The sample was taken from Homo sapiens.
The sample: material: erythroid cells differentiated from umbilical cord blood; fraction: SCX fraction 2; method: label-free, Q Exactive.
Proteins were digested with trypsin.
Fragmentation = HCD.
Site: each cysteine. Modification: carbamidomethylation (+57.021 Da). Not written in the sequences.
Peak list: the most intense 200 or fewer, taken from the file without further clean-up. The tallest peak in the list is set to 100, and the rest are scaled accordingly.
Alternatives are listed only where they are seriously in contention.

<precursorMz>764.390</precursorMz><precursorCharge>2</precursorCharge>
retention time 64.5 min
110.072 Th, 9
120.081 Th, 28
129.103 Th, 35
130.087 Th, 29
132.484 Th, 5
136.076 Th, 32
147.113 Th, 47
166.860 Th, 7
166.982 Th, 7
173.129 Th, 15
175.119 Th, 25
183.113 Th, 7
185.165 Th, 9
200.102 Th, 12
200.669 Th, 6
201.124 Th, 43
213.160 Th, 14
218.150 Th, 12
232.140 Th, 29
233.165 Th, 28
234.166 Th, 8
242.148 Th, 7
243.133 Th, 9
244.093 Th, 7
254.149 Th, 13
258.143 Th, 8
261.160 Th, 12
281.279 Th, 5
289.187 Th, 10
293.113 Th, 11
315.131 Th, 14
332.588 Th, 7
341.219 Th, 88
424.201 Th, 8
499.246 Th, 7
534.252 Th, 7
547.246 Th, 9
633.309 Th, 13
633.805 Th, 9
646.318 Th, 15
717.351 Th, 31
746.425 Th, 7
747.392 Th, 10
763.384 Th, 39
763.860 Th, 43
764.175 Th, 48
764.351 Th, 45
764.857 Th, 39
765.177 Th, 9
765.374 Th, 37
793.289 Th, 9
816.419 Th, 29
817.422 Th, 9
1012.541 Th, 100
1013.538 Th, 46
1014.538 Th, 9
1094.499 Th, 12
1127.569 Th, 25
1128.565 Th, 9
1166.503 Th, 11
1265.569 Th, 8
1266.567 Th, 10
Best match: LSAQDPVVAVAEDGR isolated at M+1
Confidence: favoured, 65%
Lower-ranked matches: LSAQ(deam)DPVVAVAEDGR [outside chance, 25%]
From protein: Solute carrier family 38 member 10 (SLC38A10, Q9HBR0) | Measured neutral mass: 1526.765 Da (M+1 peak)
Ions assigned for the leading candidate: 173.129 (a2), 175.119 (y1), 183.113 (b2-H2O), 201.124 (b2), 232.140 (y2), 242.148 (internal AVA), 254.149 (b3-H2O), 315.131 (internal AQD), 341.219 (internal VAVA), 547.246 (y5), 646.318 (y6), 717.351 (y7), 816.419 (y8), 817.422 (y8 iso1), 1012.541 (y10), 1013.538 (y10 iso1), 1014.538 (y10 iso2), 1127.569 (y11), 1128.565 (y11 iso1)